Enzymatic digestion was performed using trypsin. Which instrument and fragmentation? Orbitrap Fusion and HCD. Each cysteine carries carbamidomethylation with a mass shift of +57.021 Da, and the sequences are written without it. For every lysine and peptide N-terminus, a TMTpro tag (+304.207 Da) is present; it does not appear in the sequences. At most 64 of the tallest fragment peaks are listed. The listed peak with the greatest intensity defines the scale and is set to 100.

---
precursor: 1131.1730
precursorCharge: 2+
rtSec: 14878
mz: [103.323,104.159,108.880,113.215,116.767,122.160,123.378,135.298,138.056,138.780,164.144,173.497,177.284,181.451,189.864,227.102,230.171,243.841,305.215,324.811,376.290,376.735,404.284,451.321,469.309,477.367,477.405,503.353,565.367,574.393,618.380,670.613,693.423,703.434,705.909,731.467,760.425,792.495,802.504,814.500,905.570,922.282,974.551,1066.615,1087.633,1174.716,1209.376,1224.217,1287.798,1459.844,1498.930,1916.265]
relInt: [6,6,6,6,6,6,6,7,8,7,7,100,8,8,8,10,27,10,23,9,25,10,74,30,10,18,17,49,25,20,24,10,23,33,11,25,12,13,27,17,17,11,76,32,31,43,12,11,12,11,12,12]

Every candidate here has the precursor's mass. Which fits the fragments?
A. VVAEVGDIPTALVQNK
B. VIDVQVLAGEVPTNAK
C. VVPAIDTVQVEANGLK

Pick A, VVAEVGDIPTALVQNK.

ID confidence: 99%
Fragment annotation: 451.321 -> y1+; 565.367 -> y2+; 693.423 -> y3+; 792.495 -> y4+; 905.570 -> y5+; 1174.716 -> y8+; 1287.798 -> y9+; 1459.844 -> y11+; 404.284 -> b1+; 503.353 -> b2+; 574.393 -> b3+; 703.434 -> b4+; 802.504 -> b5+; 974.551 -> b7+; 1087.633 -> b8+; 376.290 -> a1+; 305.215 -> cleaved tag